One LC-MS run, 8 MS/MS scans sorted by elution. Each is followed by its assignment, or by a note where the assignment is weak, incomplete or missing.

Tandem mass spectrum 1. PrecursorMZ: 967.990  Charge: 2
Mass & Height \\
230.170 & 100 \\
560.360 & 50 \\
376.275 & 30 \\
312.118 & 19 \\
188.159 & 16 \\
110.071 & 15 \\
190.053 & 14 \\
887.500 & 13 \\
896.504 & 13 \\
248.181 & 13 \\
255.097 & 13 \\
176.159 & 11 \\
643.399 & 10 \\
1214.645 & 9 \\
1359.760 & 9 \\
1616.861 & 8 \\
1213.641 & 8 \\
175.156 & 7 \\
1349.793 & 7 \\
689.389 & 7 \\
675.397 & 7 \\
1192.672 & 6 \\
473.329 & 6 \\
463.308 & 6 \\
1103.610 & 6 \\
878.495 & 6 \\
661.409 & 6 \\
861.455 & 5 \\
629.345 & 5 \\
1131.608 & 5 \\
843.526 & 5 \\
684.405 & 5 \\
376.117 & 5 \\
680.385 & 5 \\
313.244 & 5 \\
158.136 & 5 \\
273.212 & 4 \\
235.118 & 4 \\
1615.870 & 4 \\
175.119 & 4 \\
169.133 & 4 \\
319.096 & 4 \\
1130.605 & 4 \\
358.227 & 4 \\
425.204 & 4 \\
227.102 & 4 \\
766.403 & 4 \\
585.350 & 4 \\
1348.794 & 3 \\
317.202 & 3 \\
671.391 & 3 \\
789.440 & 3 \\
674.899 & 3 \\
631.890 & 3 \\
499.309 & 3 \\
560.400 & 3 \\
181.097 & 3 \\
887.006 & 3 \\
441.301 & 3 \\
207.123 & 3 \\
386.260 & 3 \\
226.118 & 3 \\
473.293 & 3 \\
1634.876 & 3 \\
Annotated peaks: 376.275 y1 | 463.308 y2 | 560.360 y3 | 661.409 y4 | 190.053 b1 | 319.096 b2 | 376.117 b3 | 643.399 y4-H2O | 1348.794 y8-H3PO4 | 674.899 y8-H3PO4^2 | 255.097 b2-CH4SO | 312.118 b3-CH4SO | 425.204 b4-CH4SO | 230.170 tag ion
Ranking: {"(+42.01)-M(+15.99)EGIS(+79.97)NFK(+229.16)TPSK(+229.16)": "55%", "(+42.01)-M(+15.99)EGISNFK(+229.16)T(+79.97)PSK(+229.16)": "45%"}
Measured neutral mass: 1933.965 Da

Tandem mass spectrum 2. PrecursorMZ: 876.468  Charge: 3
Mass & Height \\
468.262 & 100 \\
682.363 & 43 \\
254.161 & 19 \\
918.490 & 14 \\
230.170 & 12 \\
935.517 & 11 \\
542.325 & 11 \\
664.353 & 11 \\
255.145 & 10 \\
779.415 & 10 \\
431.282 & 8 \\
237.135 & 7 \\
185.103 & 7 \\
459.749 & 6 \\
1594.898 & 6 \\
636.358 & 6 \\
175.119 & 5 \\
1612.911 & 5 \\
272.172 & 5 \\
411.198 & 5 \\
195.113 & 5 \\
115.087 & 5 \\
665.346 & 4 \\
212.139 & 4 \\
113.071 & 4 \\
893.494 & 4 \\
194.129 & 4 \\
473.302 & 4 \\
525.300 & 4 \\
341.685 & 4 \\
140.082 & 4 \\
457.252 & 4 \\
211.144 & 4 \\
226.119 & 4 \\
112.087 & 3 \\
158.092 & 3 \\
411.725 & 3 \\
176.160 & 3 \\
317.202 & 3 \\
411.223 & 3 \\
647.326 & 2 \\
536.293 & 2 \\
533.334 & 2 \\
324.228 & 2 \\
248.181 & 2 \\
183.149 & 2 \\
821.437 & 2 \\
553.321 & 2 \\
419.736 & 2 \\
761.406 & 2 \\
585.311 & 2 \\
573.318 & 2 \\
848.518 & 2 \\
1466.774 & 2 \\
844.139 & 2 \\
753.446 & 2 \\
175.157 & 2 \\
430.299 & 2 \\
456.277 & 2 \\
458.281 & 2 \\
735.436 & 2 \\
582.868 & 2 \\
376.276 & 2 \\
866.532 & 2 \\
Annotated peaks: 175.119 y1 | 272.172 y2 | 457.252 y4 | 585.311 y5 | 682.363 y6 | 341.685 y6^2 | 419.736 y7^2 | 935.517 y8 | 468.262 y8^2 | 317.202 b1 | 473.302 b2 | 158.092 y1-NH3 | 254.161 y2-H2O | 255.145 y2-NH3 | 821.437 y7-NH3 | 411.223 y7-NH3^2 | 918.490 y8-NH3 | 459.749 y8-NH3^2 | 456.277 b2-NH3 | 542.325 b3-H2O | 753.446 b5-NH3 | 866.532 b6-NH3 | 533.334 b8-H3PO4^2 | 573.318 b8-H2O^2 | 582.868 b9-H3PO4^2 | 1594.898 b13-H3PO4 | 183.149 int PL-CO | 211.144 int PL | 226.119 int PQ | 324.228 int PLL | 411.198 int PQGQ | 536.293 int PRPQG | 664.353 int PRPQGQ | 112.087 imm. R-NH3 | 230.170 tag ion
Ranking: {"(+229.16)-SRSPLLVT(+79.97)VVESDPRPQGQPR": "60%", "(+229.16)-SRS(+79.97)PLLVTVVESDPRPQGQPR": "40%"}
Measured neutral mass: 2626.382 Da

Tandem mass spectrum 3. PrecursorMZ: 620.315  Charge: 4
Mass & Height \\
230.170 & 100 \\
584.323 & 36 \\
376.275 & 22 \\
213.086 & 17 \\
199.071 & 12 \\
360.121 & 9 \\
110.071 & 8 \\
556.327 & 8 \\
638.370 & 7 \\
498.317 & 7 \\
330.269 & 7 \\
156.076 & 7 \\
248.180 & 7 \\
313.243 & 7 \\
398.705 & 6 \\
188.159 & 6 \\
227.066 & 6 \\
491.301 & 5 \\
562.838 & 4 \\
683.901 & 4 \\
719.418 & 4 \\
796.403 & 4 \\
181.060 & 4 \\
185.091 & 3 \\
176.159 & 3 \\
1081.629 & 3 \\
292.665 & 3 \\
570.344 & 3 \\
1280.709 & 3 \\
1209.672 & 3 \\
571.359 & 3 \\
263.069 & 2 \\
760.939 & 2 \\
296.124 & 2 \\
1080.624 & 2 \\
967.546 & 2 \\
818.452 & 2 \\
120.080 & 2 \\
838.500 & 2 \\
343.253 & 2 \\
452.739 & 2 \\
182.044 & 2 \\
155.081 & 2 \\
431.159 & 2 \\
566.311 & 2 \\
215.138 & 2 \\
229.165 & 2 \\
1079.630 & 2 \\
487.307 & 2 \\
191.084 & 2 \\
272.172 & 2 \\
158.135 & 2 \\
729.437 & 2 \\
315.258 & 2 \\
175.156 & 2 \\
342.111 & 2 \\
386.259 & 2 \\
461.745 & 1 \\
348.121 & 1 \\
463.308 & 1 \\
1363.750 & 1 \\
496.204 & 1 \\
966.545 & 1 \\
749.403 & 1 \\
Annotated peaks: 376.275 y1 | 491.301 y2 | 638.370 y3 | 498.317 y4^2 | 562.838 y5^2 | 683.901 y7^2 | 719.418 y8^2 | 227.066 b2-H3PO4 | 584.323 b3-H3PO4 | 292.665 b3-H3PO4^2 | 796.403 b5-H3PO4 | 398.705 b5-H3PO4^2 | 348.121 int M(+15.99)AE | 360.121 int PDM(+15.99) | 431.159 int PDM(+15.99)A | 570.344 int DK(+229.16)P | 729.437 int EIEK(+229.16) | 749.403 int EK(+229.16)FD | 120.080 imm. F | 230.170 tag ion
Ranking: {"(+42.01)-S(+79.97)DK(+229.16)PDM(+15.99)AEIEK(+229.16)FDK(+229.16)": "99%"}
Matched intensity: 60%
Backbone bonds with an ion: 7 of 13
Measured neutral mass: 2477.231 Da

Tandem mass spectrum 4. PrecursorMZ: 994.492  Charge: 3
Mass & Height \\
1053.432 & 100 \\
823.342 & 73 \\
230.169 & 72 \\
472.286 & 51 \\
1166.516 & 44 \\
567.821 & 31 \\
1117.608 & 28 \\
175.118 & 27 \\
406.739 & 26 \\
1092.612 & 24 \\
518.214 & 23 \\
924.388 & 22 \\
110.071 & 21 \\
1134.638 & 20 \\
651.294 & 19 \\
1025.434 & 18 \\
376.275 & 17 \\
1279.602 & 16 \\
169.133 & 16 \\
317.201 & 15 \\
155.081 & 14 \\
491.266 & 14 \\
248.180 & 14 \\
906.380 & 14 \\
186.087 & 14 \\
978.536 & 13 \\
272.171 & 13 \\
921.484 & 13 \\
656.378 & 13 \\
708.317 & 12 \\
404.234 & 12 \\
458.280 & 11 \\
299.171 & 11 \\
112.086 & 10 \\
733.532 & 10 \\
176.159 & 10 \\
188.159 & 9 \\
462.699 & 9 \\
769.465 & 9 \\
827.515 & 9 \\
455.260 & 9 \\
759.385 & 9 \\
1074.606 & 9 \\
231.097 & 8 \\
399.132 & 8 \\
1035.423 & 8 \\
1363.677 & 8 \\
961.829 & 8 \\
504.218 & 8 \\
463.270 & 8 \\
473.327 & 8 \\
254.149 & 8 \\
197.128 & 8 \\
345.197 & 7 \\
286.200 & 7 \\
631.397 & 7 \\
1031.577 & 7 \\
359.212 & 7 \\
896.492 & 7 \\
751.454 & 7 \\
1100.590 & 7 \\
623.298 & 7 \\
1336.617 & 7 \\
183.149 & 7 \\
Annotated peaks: 175.118 y1 | 472.286 y4 | 406.739 y7^2 | 317.201 b1 | 404.234 b2 | 491.266 b3 | 651.294 b4 | 708.317 b5 | 823.342 b6 | 924.388 b7 | 1053.432 b8 | 1166.516 b9 | 1279.602 b10 | 1336.617 b11 | 455.260 y4-NH3 | 1134.638 y11-H3PO4 | 567.821 y11-H3PO4^2 | 906.380 b7-H2O | 1035.423 b8-H2O | 463.270 a3 | 623.298 a4 | 1025.434 a8 | 961.829 p-H3PO4^3 | 169.133 int PV-CO | 186.087 int GQ | 197.128 int PV | 231.097 int TE | 254.149 int PVG | 299.171 int LGQ | 112.086 imm. R-NH3 | 230.169 tag ion
Ranking: {"(+229.16)-SSSC(+57.02)GDTELLGQATLPVGS(+79.97)PSRPLSR": "95%"}
Matched intensity: 65%
Backbone bonds with an ion: 14 of 25
Measured neutral mass: 2980.454 Da

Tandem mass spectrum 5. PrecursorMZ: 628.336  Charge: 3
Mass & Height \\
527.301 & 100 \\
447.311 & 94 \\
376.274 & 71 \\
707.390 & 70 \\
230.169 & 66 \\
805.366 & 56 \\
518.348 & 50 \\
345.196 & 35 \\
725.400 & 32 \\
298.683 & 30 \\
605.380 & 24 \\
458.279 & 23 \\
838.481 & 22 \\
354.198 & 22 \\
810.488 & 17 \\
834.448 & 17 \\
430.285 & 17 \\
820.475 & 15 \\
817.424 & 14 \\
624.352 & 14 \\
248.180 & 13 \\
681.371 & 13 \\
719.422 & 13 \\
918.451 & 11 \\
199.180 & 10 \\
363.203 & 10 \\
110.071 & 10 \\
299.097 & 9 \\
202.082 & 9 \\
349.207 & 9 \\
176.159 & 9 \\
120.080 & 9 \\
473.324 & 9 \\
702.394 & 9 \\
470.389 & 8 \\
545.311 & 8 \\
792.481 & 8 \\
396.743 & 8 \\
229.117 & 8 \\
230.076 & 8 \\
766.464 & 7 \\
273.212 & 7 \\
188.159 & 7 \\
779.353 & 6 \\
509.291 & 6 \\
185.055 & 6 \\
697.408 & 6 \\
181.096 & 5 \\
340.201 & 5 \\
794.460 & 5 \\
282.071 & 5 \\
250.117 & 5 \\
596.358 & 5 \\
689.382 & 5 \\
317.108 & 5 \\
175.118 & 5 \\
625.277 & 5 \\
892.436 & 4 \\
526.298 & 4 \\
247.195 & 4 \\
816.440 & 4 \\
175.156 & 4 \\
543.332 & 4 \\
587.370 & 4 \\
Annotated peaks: 376.274 y1 | 447.311 y2 | 518.348 y3 | 605.380 y4 | 719.422 y5 | 834.448 y6 | 345.196 b1 | 458.279 b2 | 625.277 b3 | 587.370 y4-H2O | 702.394 y5-NH3 | 816.440 y6-H2O | 817.424 y6-NH3 | 527.301 b3-H3PO4 | 624.352 b4-H3PO4 | 725.400 b5-H3PO4 | 805.366 b5-H2O | 838.481 b6-H3PO4 | 918.451 b6-H2O | 430.285 a2 | 202.082 int NS | 229.117 int ID | 230.076 int DN | 299.097 int DNS-H2O | 317.108 int DNS | 230.169 tag ion
Ranking: {"(+229.16)-DLS(+79.97)PTLIDNSAAK(+229.16)": "99%"}
Matched intensity: 65%
Backbone bonds with an ion: 9 of 12
Measured neutral mass: 1881.986 Da

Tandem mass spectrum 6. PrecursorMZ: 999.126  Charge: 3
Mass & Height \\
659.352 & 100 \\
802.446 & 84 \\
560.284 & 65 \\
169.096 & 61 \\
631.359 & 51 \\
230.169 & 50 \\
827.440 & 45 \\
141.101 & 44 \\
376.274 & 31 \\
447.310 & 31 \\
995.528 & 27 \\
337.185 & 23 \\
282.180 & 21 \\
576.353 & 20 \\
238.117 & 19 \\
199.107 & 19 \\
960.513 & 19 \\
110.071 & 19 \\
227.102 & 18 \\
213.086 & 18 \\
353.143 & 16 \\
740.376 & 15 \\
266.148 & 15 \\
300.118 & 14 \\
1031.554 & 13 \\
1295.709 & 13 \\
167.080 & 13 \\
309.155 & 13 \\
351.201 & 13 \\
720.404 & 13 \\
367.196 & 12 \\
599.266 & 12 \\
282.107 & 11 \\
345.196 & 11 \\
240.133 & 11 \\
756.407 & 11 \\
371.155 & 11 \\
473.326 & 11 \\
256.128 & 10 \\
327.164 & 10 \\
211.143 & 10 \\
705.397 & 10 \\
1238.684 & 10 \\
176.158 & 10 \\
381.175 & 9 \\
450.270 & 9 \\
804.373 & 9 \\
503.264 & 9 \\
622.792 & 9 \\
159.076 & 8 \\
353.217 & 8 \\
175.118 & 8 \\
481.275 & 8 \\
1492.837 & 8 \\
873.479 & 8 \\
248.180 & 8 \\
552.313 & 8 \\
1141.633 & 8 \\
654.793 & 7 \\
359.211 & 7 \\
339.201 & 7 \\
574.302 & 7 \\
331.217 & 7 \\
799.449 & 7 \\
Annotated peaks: 175.118 y1 | 1141.633 y10 | 1238.684 y11 | 1295.709 y12 | 359.211 b1 | 574.302 b3 | 804.373 b5-H3PO4 | 331.217 a1 | 110.071 imm. H | 230.169 tag ion
Ranking: {"(+229.16)-ESQM(+15.99)T(+79.97)PSHGGS(+79.97)PVGPPQLPIMSSLR": "50%", "(+229.16)-ESQM(+15.99)T(+79.97)PS(+79.97)HGGSPVGPPQLPIMSSLR": "35%", "(+229.16)-ESQM(+15.99)TPS(+79.97)HGGS(+79.97)PVGPPQLPIMSSLR": "5%"}
Measured neutral mass: 2994.356 Da

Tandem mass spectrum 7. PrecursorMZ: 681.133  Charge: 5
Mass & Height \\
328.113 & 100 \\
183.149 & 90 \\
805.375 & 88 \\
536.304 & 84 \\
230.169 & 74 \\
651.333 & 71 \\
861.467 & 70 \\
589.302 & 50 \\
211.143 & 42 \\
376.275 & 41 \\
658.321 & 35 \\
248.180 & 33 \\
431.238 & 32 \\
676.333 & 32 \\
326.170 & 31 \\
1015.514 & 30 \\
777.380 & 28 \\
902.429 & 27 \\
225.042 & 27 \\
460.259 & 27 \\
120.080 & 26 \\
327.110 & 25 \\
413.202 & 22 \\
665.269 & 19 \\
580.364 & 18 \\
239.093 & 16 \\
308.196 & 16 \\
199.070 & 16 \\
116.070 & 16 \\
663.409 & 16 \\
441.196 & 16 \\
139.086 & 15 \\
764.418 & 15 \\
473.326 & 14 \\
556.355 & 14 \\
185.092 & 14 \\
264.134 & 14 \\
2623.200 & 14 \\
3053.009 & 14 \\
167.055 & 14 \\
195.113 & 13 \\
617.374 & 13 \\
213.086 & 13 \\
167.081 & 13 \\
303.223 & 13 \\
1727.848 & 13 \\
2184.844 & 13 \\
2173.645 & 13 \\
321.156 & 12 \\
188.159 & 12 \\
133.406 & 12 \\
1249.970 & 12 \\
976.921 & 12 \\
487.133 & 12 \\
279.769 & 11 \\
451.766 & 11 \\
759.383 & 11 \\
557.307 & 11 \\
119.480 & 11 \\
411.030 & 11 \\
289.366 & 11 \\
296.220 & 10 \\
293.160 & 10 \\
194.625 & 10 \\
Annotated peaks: 376.275 y1 | 536.304 y2 | 651.333 y3 | 326.170 y3^2 | 764.418 y4 | 861.467 y5 | 431.238 y5^2 | 460.259 b2 | 589.302 b3 | 676.333 b4 | 805.375 b5 | 902.429 b6 | 1015.514 b7 | 658.321 b4-H2O | 303.223 a1 | 777.380 a5 | 308.196 int PLP | 328.113 int PDD | 441.196 int LPDD | 230.169 tag ion
Ranking: {"(+229.16)-TEESEPLPSC(+57.02)PGS(+79.97)PPLPDDLLPLDC(+57.02)K(+229.16)": "55%", "(+229.16)-TEESEPLPS(+79.97)C(+57.02)PGSPPLPDDLLPLDC(+57.02)K(+229.16)": "35%"}
Measured neutral mass: 3400.629 Da

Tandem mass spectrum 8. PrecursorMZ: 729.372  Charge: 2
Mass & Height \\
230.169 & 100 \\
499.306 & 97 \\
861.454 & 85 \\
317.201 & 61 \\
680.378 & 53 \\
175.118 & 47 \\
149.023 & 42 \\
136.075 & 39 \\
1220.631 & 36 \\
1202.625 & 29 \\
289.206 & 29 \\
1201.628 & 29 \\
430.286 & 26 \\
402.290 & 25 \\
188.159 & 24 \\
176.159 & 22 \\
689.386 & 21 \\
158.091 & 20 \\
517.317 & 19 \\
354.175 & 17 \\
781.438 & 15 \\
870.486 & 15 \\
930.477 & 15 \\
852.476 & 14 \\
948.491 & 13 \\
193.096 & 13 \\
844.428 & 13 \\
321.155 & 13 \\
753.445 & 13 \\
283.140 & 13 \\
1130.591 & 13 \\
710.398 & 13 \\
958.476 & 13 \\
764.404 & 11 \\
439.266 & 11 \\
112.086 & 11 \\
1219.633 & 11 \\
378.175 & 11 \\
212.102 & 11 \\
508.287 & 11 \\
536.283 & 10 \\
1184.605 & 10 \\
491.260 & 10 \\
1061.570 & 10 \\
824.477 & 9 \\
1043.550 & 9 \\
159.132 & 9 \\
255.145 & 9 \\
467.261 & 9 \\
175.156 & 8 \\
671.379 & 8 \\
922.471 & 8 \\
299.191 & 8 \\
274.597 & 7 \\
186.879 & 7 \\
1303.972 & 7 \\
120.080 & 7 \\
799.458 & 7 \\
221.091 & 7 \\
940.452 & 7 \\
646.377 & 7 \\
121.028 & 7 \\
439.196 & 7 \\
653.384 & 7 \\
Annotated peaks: 175.118 y1 | 508.287 y4 | 764.404 y8 | 861.454 y9 | 317.201 b1 | 430.286 b2 | 158.091 y1-NH3 | 321.155 y2-NH3 | 378.175 y3-NH3 | 491.260 y4-NH3 | 844.428 y9-NH3 | 930.477 y10-H3PO4 | 1043.550 y11-H3PO4 | 499.306 b3-H3PO4 | 653.384 b5-H3PO4 | 710.398 b6-H3PO4 | 781.438 b7-H3PO4 | 852.476 b8-H3PO4 | 289.206 a1 | 402.290 a2 | 680.378 p-H3PO4^2 | 193.096 int GY-CO | 212.102 int PGG | 221.091 int GY | 283.140 int PGGA | 354.175 int PGGAA | 467.261 int PGGAAL | 112.086 imm. R-NH3 | 136.075 imm. Y | 230.169 tag ion
Ranking: {"(+229.16)-SLS(+79.97)PGGAALGYR": "99%"}
Matched intensity: 63%
Backbone bonds with an ion: 6 of 11
Measured neutral mass: 1456.729 Da

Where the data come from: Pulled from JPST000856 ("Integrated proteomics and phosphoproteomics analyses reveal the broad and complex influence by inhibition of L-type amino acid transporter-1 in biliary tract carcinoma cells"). In terms of species, the sample is from Homo sapiens. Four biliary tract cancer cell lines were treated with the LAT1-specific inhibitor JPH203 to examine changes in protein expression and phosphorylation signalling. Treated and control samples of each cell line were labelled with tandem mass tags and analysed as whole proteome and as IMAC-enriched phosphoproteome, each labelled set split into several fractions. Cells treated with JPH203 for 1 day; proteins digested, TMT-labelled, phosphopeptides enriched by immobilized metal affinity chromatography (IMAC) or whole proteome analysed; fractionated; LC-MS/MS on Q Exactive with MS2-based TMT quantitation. Recorded for this sample: strain: KKU-100; material: biliary tract cancer cells; extract: IMAC phosphopeptide enrichment. Enzyme: trypsin. Mass spectrometer used: Q Exactive.